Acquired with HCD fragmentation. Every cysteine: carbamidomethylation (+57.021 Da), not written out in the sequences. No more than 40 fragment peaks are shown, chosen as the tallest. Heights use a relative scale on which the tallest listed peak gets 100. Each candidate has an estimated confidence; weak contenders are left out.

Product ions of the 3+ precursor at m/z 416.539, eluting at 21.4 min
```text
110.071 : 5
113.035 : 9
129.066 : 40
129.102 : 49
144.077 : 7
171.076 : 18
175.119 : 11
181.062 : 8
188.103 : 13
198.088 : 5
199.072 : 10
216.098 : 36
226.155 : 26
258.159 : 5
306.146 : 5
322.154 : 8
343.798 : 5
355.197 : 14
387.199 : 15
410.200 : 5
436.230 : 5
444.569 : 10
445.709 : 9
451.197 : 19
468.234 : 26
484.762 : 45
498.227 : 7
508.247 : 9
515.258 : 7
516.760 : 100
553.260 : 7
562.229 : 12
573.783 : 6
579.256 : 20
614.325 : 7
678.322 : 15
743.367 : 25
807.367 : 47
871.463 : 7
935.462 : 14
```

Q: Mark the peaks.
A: y(1) +R = 175.119; y(2) +M(ox) = 322.154; y(3) +E = 451.197; y(4) +Q = 579.256; y(5) +V = 678.322; y(6) +E = 807.367; y(7) +K = 935.462; y(7)++ = 468.234; y(8)++ +P = 516.760; y(9)++ +N = 573.783; b(2) +TN = 216.098; y(3)-CH4SO = 387.199; y(4)-CH4SO = 515.258; y(4)-NH3 = 562.229; y(5)-CH4SO = 614.325; y(6)-CH4SO = 743.367; y(7)-CH4SO = 871.463; y(8)-CH4SO++ = 484.762; y(8)-NH3++ = 508.247; b(2)-H2O = 198.088; b(2)-NH3 = 199.072; b(5)-NH3 = 553.260; a(2) = 188.103; internal-PK = 226.155; internal-PKE = 355.197

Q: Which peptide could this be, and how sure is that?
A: TNPKEVQEM(ox)R
Reliability: 99%
Could also be: none

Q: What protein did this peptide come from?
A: Alpha-adducin (ADD1, P35611), residues 494 to 503.